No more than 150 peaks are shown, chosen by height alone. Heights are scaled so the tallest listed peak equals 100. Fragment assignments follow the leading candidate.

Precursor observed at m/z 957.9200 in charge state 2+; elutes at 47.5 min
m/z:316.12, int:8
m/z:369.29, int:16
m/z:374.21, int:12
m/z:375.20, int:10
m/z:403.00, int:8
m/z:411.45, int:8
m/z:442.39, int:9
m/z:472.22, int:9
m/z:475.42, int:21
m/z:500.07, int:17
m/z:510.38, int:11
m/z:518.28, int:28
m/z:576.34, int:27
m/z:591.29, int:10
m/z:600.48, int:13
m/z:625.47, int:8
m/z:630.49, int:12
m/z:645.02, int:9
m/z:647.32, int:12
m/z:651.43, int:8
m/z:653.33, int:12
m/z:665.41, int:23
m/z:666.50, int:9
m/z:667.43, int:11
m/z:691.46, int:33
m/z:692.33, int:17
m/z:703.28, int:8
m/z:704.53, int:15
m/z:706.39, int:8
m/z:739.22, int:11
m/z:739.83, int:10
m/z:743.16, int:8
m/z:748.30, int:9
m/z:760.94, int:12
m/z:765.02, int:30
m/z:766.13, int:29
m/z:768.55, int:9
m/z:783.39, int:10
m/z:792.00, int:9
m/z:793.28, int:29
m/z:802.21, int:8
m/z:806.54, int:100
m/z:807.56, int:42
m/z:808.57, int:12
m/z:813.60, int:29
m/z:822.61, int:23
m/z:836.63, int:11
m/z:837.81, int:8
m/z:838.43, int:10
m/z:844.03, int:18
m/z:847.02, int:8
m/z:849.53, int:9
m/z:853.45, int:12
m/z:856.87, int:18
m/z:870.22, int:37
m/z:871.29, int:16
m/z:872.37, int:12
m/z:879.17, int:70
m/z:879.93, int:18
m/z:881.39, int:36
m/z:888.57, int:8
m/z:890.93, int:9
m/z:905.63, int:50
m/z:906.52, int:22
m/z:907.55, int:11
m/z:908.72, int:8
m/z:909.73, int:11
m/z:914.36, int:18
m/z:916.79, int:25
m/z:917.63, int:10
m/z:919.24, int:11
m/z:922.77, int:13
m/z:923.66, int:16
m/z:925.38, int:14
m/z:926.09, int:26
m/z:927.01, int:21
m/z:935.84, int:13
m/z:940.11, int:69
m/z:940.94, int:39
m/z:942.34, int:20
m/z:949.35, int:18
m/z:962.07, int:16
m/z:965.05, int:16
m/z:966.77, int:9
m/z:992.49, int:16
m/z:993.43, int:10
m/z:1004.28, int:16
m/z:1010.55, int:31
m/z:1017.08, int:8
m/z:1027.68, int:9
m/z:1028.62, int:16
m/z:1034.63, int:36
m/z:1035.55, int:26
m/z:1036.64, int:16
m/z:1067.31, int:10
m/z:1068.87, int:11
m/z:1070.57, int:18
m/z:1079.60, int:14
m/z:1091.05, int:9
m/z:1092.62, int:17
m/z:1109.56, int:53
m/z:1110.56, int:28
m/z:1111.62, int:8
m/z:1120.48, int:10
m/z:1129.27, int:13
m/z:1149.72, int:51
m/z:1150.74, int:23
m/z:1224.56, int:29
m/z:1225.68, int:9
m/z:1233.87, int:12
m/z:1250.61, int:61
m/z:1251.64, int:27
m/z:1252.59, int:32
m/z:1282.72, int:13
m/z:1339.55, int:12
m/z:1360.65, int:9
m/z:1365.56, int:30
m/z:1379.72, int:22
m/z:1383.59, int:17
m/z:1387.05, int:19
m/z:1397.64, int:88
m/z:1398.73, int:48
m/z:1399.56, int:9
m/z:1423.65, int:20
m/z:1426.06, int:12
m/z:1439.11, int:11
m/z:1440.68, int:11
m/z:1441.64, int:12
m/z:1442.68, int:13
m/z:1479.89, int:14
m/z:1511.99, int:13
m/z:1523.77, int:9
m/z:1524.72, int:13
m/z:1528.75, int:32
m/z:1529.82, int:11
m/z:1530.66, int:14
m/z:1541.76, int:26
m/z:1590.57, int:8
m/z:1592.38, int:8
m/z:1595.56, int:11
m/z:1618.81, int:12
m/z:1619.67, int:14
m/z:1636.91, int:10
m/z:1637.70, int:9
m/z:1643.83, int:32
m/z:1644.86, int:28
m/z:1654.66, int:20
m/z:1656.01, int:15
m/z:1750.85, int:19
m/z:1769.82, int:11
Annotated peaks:
b4-H2O: 369.29
y3: 374.21
y4: 475.42
b5: 518.28
y5: 576.34
b6-H2O: 647.32
b6: 665.41
b6 M+1: 666.50
y6: 691.46
y6 M+1: 692.33
b7-H2O: 748.30
y13²⁺: 765.02
y7: 806.54
y7 M+1: 807.56
y14²⁺: 822.61
y15²⁺: 879.17
b8: 881.39
y8-NH3: 888.57
y8: 905.63
y8 M+1: 906.52
b9-H2O: 992.49
b9-H2O M+1: 993.43
b9: 1010.55
y9: 1034.63
y9 M+1: 1035.55
b10: 1109.56
b10 M+1: 1110.56
y10: 1149.72
y10 M+1: 1150.74
b11: 1224.56
b11 M+1: 1225.68
y11: 1250.61
y11 M+1: 1251.64
b12: 1339.55
y12: 1397.64
y12 M+1: 1398.73
b13: 1440.68
b13 M+1: 1441.64
b14-H2O: 1523.77
y13: 1528.75
y13 M+1: 1529.82
b14: 1541.76
y14: 1643.83
y14 M+1: 1644.86
b15: 1654.66
b16-H2O: 1750.85
Best hit: SAIDMM(+15.99)TDEVDDTTINK - high
Modifications: oxidation on M6
Chemical formula: C76H127N19O34S2
Precursor error: +1.1 ppm
Share of listed intensity explained: 47%
Measured neutral mass: 1913.825 Da
Stretches of unproven order: S1-A2, N16-K17

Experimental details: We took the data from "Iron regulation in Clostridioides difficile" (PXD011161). The sample analysed here came from Clostridioides difficile 050-P50-2011. The sample: material: cells (cytoplasmic proteome); genotype: wild type; treatment: high iron; dose: 15 µM iron; time: exponential growth phase; medium: Clostridium difficile minimal medium (CDMM). The protease here was trypsin. Data were collected with CID fragmentation on LTQ Orbitrap Elite. Fragment masses are of low resolution, good to about 0.5 m/z.